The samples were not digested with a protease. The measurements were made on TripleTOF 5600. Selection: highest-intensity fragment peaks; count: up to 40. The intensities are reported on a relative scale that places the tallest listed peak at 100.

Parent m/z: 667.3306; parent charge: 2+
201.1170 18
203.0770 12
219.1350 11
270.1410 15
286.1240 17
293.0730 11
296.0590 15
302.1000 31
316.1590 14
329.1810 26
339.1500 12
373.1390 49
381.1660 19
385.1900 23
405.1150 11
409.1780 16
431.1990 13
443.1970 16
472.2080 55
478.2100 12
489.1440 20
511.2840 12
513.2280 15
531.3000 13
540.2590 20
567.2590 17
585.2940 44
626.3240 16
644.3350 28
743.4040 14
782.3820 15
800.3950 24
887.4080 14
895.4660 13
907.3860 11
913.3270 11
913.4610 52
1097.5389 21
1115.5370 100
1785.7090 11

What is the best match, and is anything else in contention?
#1 DEGAVISQISDIS (very high)

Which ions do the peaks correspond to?
1115.54,b11
472.21,b5
913.46,b9
373.14,b4
585.29,b6
302.10,b3
644.34,y6-H2O
800.40,b8
1097.54,b11-H2O
782.38,b8-H2O
316.16,y3-H2O
895.47,b9-H2O
219.14,y2

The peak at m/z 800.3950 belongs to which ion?
For m/z 800.3950, the assignment is b8: the first 8 residues (DEGAVISQ), charge 1+.

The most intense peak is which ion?
m/z 1115.5370 represents b11, namely the first 11 residues (DEGAVISQISD), charge 1+.

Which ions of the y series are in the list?
y2.